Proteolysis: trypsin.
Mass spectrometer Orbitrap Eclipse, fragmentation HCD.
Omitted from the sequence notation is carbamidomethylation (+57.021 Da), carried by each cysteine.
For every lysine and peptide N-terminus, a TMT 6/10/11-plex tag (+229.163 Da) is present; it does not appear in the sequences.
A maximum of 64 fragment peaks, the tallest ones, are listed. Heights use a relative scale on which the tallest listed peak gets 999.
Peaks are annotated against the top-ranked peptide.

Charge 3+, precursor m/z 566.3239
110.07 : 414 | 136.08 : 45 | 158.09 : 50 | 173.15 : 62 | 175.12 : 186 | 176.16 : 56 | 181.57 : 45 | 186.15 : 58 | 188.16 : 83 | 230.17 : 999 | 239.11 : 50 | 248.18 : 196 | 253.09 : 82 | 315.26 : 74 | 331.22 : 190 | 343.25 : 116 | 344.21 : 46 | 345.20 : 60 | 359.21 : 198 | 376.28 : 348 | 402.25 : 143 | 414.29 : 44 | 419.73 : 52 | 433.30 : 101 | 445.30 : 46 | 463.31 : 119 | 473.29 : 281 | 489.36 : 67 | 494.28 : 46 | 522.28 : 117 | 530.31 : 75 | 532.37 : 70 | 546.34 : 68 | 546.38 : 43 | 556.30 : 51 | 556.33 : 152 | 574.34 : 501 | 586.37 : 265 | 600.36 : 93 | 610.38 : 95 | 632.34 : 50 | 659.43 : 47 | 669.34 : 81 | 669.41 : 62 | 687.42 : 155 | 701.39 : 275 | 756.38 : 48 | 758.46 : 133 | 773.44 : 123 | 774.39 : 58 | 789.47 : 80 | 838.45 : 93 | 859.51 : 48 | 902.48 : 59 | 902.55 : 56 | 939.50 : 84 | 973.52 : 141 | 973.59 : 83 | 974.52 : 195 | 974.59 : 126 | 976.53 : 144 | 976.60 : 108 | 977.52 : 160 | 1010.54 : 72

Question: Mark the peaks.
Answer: 175.12 [y1]; 586.37 [y5]; 701.39 [y6]; 838.45 [y7]; 419.73 [y7^2+]; 939.50 [y8]; 1010.54 [y9]; 331.22 [b1]; 402.25 [b2]; 473.29 [b3]; 574.34 [b4]; 687.42 [b5]; 758.46 [b6]; 859.51 [b7]; 556.30 [b9^2+]; 158.09 [y1-NH3]; 556.33 [b4-H2O]; 669.41 [b5-H2O]; 445.30 [a3]; 546.34 [a4]; 659.43 [a5]; 110.07 [imm H]; 230.17 [tag ion]

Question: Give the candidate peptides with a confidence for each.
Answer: TAATIATHDLQAVR
How sure: high

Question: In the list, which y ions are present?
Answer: y1, y5, y6, y7, y8 and y9.

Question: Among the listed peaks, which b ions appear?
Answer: b1, b2, b3, b4, b5, b6, b7 and b9.

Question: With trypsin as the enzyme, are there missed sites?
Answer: No missed sites.